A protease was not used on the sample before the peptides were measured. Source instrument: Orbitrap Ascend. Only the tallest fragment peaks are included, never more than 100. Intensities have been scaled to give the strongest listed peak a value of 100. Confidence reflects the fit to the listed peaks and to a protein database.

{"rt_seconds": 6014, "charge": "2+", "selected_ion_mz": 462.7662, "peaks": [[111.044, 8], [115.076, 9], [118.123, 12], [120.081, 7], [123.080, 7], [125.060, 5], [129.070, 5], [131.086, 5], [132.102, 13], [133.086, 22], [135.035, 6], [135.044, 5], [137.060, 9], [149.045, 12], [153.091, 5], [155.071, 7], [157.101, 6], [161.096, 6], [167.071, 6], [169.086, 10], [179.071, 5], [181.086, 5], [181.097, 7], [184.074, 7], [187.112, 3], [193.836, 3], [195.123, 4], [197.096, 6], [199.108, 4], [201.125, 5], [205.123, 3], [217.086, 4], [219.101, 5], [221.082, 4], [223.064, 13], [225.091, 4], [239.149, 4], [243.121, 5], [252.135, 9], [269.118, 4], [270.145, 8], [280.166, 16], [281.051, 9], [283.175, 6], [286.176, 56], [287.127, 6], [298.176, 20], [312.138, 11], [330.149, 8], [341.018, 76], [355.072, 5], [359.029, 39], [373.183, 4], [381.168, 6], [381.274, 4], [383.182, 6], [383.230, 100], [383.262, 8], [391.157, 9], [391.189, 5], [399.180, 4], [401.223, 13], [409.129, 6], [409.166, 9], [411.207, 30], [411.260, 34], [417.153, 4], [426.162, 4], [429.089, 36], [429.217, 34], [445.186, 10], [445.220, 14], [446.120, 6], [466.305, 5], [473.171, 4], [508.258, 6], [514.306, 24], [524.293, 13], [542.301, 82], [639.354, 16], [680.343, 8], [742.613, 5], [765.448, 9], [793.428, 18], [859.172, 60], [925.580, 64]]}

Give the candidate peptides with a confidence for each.
MPTVIPPGL
Assignment confidence: 99%
Next best: nothing close

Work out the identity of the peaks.
y1 132.102
y3 286.176
y4 383.230
b3 330.149
b4 429.217
b5 542.301
b6 639.354
b8 793.428
b3-H2O 312.138
b4-H2O 411.207
b5-H2O 524.293
a4 401.223
a5 514.306
internal PPG 252.135
internal PTV-H2O 280.166
internal PTV 298.176
internal PTVI 411.260